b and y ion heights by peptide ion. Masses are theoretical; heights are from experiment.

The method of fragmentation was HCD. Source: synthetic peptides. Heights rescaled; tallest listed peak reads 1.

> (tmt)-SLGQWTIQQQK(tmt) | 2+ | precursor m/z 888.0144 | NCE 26
(317.202,0.50) = b1
(376.276,0.75) = y1
(430.286,0.56) = b2
(487.308,0.38) = b3
(504.334,0.62) = y2
(615.366,0.88) = b4
(632.393,0.56) = y3
(729.917,0.06) = y10 2+
(760.451,1.00) = y4
(801.446,0.56) = b5
(873.536,0.56) = y5
(902.493,0.62) = b6
(974.583,0.81) = y6
(1015.577,0.56) = b7
(1143.636,0.50) = b8
(1160.662,0.62) = y7
(1271.695,0.38) = b9
(1288.721,0.19) = y8
(1345.743,0.69) = y9
(1399.753,0.31) = b10
(1458.827,0.31) = y10

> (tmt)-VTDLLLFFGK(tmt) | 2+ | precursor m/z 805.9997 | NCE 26
(329.239,0.31) = b1
(376.276,0.13) = y1
(430.286,0.11) = b2
(433.297,0.31) = y2
(545.313,1.00) = b3
(580.366,0.50) = y3
(658.397,0.32) = b4
(727.434,0.91) = y4
(771.481,0.44) = b5
(840.518,0.29) = y5
(884.565,0.73) = b6
(953.602,0.20) = y6
(1031.634,0.53) = b7
(1066.686,0.72) = y7
(1178.702,0.21) = b8
(1181.713,0.15) = y8
(1282.761,0.23) = y9

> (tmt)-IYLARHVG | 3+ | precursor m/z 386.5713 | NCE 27
(175.108,0.10) = y2
(270.156,0.02) = y5 2+
(312.167,0.02) = y3
(326.698,0.01) = y6 2+
(343.254,0.19) = b1
(408.230,0.01) = y7 2+
(423.774,0.55) = b5 2+
(468.268,0.07) = y4
(492.303,1.00) = b6 2+
(506.318,0.28) = b2
(539.305,0.22) = y5
(619.402,0.05) = b3
(652.389,0.05) = y6
(690.439,0.02) = b4
(815.452,0.02) = y7
(846.540,0.06) = b5

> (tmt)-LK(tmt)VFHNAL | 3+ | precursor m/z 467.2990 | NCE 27
(132.102,0.02) = y1
(203.139,0.07) = y2
(317.182,0.05) = y3
(473.828,0.66) = b4 2+
(542.358,1.00) = b5 2+
(599.379,0.17) = b6 2+
(634.898,0.05) = b7 2+

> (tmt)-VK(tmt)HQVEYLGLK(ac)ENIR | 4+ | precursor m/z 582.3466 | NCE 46
(175.119,0.22) = y1
(272.164,0.03) = y6 3+
(275.190,0.08) = b3 3+
(288.203,0.07) = y2
(317.876,0.24) = b4 3+
(329.239,0.09) = b1
(343.752,0.32) = b2 2+
(350.899,0.06) = b5 3+
(393.913,0.05) = b6 3+
(402.246,0.17) = y3
(412.281,1.00) = b3 2+
(476.311,0.97) = b4 2+
(525.845,0.37) = b5 2+
(531.289,0.29) = y4
(590.366,0.65) = b6 2+
(671.898,0.12) = b7 2+
(686.497,0.06) = b2
(701.394,0.32) = y5
(728.440,0.03) = b8 2+
(756.951,0.03) = b9 2+
(814.478,0.07) = y6
(823.555,0.05) = b3
(871.500,0.34) = y7
(984.584,0.05) = y8

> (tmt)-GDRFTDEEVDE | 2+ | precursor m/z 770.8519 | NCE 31
(148.060,0.05) = y1
(263.087,0.18) = y2
(362.156,0.03) = y3
(402.219,0.14) = b2
(403.722,0.03) = b5 2+
(461.235,0.74) = b6 2+
(525.756,0.17) = b7 2+
(558.320,0.02) = b3
(590.278,0.55) = b8 2+
(620.241,0.01) = y5
(639.812,0.32) = b9 2+
(697.325,1.00) = b10 2+
(921.463,0.02) = b6
(1139.485,0.02) = y9
(1179.548,0.02) = b8

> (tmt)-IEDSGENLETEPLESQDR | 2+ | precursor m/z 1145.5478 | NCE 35
(175.119,0.60) = y1
(290.146,0.06) = y2
(343.254,0.35) = b1
(418.204,0.06) = y3
(472.297,0.31) = b2
(505.237,0.42) = y4
(587.324,1.00) = b3
(634.279,0.09) = y5
(674.356,0.14) = b4
(731.377,0.12) = b5
(747.363,0.04) = y6
(844.416,0.91) = y7
(860.420,0.27) = b6
(973.458,0.13) = y8
(974.463,0.42) = b7
(1074.506,0.33) = y9
(1087.547,0.22) = b8
(1203.549,0.16) = y10
(1216.589,0.36) = b9
(1316.633,0.13) = y11
(1317.637,0.19) = b10
(1430.676,0.20) = y12
(1446.680,0.38) = b11
(1543.733,0.03) = b12
(1559.718,0.06) = y13
(1616.740,0.14) = y14
(1656.817,0.04) = b13
(1703.772,0.53) = y15
(1785.859,0.05) = b14
(1818.799,0.12) = y16
(1947.841,0.15) = y17

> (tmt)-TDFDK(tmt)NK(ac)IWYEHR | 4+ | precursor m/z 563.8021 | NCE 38
(156.593,0.02) = y2 2+
(175.119,0.39) = y1
(302.646,0.03) = y4 2+
(312.178,0.59) = y2
(331.218,0.05) = b1
(395.685,0.05) = y5 2+
(441.220,0.24) = y3
(446.245,0.29) = b2
(450.587,0.48) = b7 3+
(533.303,0.30) = b5 2+
(550.308,0.09) = b9 3+
(590.324,0.68) = b6 2+
(593.313,0.08) = b3
(604.284,0.64) = y4
(675.377,0.86) = b7 2+
(708.340,0.20) = b4
(731.919,0.22) = b8 2+
(790.363,1.00) = y5
(903.447,0.13) = y6
(1039.541,0.04) = b12 2+
(1073.553,0.01) = y7
(1179.641,0.01) = b6

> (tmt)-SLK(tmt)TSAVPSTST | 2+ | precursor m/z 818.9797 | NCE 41
(120.066,0.04) = y1
(207.098,0.09) = y2
(308.145,0.02) = y3
(317.202,0.11) = b1
(395.177,0.01) = y4
(430.286,0.10) = b2
(492.230,0.08) = y5
(523.834,1.00) = b6 2+
(573.368,0.36) = b7 2+
(621.895,0.01) = b8 2+
(665.411,0.04) = b9 2+
(787.544,0.12) = b3
(888.592,0.11) = b4
(975.624,0.22) = b5
(1046.661,0.24) = b6
(1145.729,0.08) = b7

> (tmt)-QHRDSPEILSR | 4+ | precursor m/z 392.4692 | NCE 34
(175.119,0.25) = y1
(188.121,0.02) = y3 2+
(256.143,0.07) = b4 3+
(262.151,0.28) = y2
(285.154,0.09) = b5 3+
(317.505,0.05) = b6 3+
(326.198,0.02) = b3 2+
(360.519,0.03) = b7 3+
(375.235,0.52) = y3
(383.712,0.22) = b4 2+
(427.228,0.54) = b5 2+
(475.754,0.03) = b6 2+
(488.319,0.20) = y4
(495.288,0.01) = b2
(540.275,1.00) = b7 2+
(596.817,0.06) = b8 2+
(617.362,0.02) = y5